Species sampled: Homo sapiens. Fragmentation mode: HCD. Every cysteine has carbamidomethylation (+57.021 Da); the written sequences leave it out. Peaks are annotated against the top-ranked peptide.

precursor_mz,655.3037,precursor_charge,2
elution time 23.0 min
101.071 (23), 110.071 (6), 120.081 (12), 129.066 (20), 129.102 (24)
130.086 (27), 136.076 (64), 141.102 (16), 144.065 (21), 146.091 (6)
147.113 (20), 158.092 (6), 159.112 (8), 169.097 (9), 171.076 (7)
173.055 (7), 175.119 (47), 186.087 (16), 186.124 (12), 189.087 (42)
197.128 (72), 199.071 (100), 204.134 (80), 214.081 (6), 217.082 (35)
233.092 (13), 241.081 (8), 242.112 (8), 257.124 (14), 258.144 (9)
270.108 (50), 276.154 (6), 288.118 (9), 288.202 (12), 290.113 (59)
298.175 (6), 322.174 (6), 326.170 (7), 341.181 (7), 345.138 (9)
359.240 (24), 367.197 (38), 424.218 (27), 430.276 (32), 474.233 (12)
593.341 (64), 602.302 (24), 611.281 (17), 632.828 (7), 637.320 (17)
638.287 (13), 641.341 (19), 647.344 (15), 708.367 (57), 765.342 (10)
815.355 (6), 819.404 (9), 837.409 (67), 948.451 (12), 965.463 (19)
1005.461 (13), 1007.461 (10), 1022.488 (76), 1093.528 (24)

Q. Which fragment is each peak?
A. 175.119 (y(1) +R) | 288.202 (y(2) +I) | 359.240 (y(3) +A) | 430.276 (y(4) +A) | 593.341 (y(5) +Y) | 708.367 (y(6) +D) | 837.409 (y(7) +E) | 965.463 (y(8) +Q) | 1022.488 (y(9) +G) | 1093.528 (y(10) +A) | 217.082 (b(2) +DT) | 288.118 (b(3) +A) | 345.138 (b(4) +G) | 158.092 (y(1)-NH3) | 819.404 (y(7)-H2O) | 474.233 (y(8)-H2O(2+)) | 1005.461 (y(9)-NH3) | 199.071 (b(2)-H2O) | 270.108 (b(3)-H2O) | 189.087 (a(2)) | 129.066 (internal-AG) | 186.087 (internal-GQ) | 257.124 (internal-AGQ) | 101.071 (immonium Q) | 136.076 (immonium Y)

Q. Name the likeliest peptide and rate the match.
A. DTAGQEDYAAIR (prob. 99%)

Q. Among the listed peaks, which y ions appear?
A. y1, y2, y3, y4, y5, y6, y7, y8, y9 and y10.

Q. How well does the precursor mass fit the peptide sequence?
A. Expected m/z 655.3046; deviation -1.3 ppm.

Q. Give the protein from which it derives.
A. Ras-related protein Ral-A (RALA, P11233), residues 68 to 79; number of other genes with the same peptide: 1.